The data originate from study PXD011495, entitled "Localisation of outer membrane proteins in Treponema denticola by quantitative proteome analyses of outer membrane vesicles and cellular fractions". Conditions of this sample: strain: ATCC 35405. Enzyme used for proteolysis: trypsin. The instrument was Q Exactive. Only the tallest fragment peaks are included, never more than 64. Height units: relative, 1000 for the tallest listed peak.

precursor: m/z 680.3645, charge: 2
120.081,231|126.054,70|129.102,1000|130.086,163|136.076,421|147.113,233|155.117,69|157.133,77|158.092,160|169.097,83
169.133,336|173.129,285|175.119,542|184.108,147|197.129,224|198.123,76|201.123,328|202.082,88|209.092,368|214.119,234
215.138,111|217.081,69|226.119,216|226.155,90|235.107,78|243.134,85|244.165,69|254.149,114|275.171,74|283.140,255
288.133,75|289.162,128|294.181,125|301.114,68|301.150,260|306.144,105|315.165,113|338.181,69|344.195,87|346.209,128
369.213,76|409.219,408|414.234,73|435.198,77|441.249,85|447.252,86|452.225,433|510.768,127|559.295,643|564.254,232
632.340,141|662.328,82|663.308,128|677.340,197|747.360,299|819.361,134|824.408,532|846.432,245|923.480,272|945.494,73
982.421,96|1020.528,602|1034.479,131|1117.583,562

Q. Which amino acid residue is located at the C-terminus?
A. Residue: arginine (R).

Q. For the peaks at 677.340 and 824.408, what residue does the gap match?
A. Gap: 147.068 | Match: phenylalanine (F) | Residue mass: 147.068

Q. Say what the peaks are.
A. 120.081 Imm-F; 158.092 y1-NH3; 175.119 y1; 226.119 b2-NH3; 294.181 PPV internal; 344.195 PVF internal; 441.249 PPVF internal; 510.768 y8^2; 559.295 y9^2; 564.254 y4; 677.340 y5; 824.408 y6; 923.480 y7; 1020.528 y8; 1117.583 y9

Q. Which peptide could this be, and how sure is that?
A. NKPPVFITC[+57.0215]QR
Assignment confidence: 99%
Not ruled out: none

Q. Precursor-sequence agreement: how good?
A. The expected m/z is 680.3637, making the error +1.1 ppm.

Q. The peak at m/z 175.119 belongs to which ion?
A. You are looking at y1 at m/z 175.119, which corresponds to the last residue (R), charge 1+.

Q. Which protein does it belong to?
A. Transcription-repair-coupling factor (mfd, Q73N68), residues 124 to 134.